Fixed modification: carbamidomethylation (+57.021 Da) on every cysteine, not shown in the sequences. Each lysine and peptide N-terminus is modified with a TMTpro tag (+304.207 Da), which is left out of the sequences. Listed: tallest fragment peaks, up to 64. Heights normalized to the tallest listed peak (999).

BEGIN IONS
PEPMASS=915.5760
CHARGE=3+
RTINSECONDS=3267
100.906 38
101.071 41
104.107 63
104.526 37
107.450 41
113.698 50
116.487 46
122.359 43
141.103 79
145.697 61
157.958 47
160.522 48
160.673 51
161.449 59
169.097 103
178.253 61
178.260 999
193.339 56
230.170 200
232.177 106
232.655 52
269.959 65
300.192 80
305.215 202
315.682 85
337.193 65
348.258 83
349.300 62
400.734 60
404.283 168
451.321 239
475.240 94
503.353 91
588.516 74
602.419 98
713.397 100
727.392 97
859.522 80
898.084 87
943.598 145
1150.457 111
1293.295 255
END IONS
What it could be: {"VVVAADKAKEQELK": 0.90}
Modified residues: only the fixed ones | Protein match: Titin (Ttn, A2ASS6) | Precursor neutral mass: 2743.706 Da | Residues whose order the peaks leave open: A4-D6, K7-K9, E10-L13
Explained peaks:
451.321 y1+
943.598 y8++
404.283 b1+
503.353 b2+
602.419 b3+
859.522 b6+
898.084 b9++
101.071 immonium Q
305.215 whole tag

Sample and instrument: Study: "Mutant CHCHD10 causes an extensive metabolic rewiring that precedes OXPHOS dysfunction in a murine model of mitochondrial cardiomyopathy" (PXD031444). Sample origin: Mus musculus. Recorded for this sample: material: heart. The sample was digested using trypsin. Instrument and fragmentation method: Orbitrap Fusion Lumos, HCD.